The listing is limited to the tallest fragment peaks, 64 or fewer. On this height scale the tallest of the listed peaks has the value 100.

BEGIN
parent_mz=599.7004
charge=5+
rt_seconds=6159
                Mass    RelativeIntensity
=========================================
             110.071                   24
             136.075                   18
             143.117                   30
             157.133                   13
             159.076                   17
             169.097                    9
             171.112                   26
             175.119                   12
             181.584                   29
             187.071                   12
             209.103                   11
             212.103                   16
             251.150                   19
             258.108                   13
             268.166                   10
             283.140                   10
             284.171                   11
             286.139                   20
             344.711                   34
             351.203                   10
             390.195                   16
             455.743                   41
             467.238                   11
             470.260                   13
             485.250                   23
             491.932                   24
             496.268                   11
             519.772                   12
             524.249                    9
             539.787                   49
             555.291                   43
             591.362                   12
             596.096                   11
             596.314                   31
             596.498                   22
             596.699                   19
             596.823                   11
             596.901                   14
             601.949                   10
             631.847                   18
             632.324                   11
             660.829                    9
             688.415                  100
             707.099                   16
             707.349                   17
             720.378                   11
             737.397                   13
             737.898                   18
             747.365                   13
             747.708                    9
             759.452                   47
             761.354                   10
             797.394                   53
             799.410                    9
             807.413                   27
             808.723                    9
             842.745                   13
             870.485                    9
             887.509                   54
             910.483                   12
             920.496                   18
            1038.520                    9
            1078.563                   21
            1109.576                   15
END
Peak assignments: y2+ 284.17 | y6+ 720.38 | y7+ 807.41 | y8+ 920.50 | y9++ 496.27 | y10+ 1078.56 | y10++ 539.79 | y12++ 631.85 | y14++ 737.40 | y14+++ 491.93 | y23+++ 808.72 | b2+ 171.11 | b3+ 286.14 | b5+ 470.26 | b15++ 761.35 | a2+ 143.12 | prec-H2O^5 596.10 | int(ADA) 258.11 | int(PNA) 283.14 | Imm-H 110.07 | y14++ M+1 737.90
Candidate peptides:
  VADALTNAVAHVD[-18.0106]DM[+15.9949]PNALSALSDLHAHK (doubtful)
  VADALTNAVAHVDD[-18.0106]M[+15.9949]PNALSALSDLHAHK (doubtful)
  VADALT[-18.0106]NAVAHVDDM[+15.9949]PNALSALSDLHAHK (doubtful)
The site of the modification is ambiguous.

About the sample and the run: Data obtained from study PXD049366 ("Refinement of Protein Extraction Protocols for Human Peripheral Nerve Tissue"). Derived from Homo sapiens. The sample: material: sural nerve tissue, fresh frozen; extract: RIPA buffer then 8 M urea, Bullet Blender; dose: 10000 µg tissue. Enzyme: trypsin. Note that the data were acquired on Orbitrap Eclipse with HCD fragmentation.